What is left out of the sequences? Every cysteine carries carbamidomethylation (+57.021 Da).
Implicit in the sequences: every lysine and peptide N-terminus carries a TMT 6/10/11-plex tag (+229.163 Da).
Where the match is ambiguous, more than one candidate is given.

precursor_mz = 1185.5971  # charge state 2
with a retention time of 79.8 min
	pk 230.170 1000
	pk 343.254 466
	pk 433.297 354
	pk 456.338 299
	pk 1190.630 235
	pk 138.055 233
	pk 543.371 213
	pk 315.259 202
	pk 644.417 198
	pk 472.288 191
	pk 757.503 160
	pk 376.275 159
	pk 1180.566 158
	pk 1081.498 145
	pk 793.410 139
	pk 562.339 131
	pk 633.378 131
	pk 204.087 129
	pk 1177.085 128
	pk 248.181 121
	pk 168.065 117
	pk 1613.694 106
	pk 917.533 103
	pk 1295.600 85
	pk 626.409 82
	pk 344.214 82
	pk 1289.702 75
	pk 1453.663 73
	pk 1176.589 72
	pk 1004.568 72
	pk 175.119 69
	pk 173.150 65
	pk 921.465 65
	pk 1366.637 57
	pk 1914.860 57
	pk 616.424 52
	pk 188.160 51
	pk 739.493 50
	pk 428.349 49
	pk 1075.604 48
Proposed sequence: LLSTLCSADVCQCAEGK
Probability: 0.99
PTMs: only the fixed ones | Error: +0.1 ppm | Explained intensity: 83% | Backbone bonds with an ion: 16 of 16 | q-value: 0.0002 | Order not fixed by the main ion series: none
Annotation: 230.170 (intact tag); 343.254 (b1); 433.297 (y2); 456.338 (b2); 1190.630 (b9); 543.371 (b3); 315.259 (a1); 644.417 (b4); 757.503 (b5); 376.275 (y1); 1180.566 (y8); 1081.498 (y7); 793.410 (y5); 562.339 (y3); 633.378 (y4); 1177.085 (prec-NH3++); 1613.694 (y12); 917.533 (b6); 1295.600 (y9); 626.409 (b4-H2O); 1289.702 (b10); 1453.663 (y11); 1176.589 (prec-H2O++); 1004.568 (b7); 921.465 (y6); 1366.637 (y10); 1914.860 (y15); 616.424 (a4); 739.493 (b5-H2O); 428.349 (a2); 1075.604 (b8)

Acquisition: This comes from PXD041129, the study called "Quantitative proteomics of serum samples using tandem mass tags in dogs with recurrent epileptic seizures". Biological source: Canis lupus. Sample conditions: material: serum. Digestion protease: trypsin. Instrument of acquisition: Q Exactive.